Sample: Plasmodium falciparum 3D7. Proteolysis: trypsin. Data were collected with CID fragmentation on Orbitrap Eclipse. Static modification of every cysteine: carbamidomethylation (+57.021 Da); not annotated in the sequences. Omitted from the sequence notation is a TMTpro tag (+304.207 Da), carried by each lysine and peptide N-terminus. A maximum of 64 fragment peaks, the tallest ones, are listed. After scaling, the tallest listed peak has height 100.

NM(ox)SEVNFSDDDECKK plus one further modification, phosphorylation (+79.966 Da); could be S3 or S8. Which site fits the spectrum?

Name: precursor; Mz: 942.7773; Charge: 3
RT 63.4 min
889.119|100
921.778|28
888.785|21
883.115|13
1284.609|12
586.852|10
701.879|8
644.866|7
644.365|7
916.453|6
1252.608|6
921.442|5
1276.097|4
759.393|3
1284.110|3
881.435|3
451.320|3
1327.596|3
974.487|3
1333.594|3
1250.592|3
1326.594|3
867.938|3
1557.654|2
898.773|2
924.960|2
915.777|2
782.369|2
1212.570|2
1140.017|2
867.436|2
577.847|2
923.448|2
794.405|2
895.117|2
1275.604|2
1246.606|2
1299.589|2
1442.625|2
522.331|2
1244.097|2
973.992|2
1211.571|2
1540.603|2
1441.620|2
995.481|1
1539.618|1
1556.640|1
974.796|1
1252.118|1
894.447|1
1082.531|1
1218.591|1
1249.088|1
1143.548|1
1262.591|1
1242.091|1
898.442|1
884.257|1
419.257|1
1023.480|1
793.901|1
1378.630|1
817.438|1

Ion evidence (b(4) at 782.369, b(5) at 881.435 and b(6) at 995.481) fits S8, not S3. The peptide is NM(ox)SEVNFS(ph)DDDECKK, with the modification on S8.

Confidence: 99%
Peak identities:
451.320  y(1)
522.331  y(3)^2
586.852  y(4)^2
644.365  y(5)^2
701.879  y(6)^2
759.393  y(7)^2
419.257  b(1)
782.369  b(4)
881.435  b(5)
995.481  b(6)
577.847  y(4)-H2O^2
793.901  y(8)-H3PO4^2
867.436  y(9)-H3PO4^2
973.992  y(11)-H3PO4^2
817.438  b(5)-CH4SO
1211.571  b(8)-H3PO4
1326.594  b(9)-H3PO4
1441.620  b(10)-H3PO4
1556.640  b(11)-H3PO4
921.442  precursor-CH4SO^3
644.866  y(5)^2 isotope
794.405  y(8)-H3PO4^2 isotope
867.938  y(9)-H3PO4^2 isotope
974.487  y(11)-H3PO4^2 isotope
1212.570  b(8)-H3PO4 isotope
1327.596  b(9)-H3PO4 isotope
1442.625  b(10)-H3PO4 isotope
1557.654  b(11)-H3PO4 isotope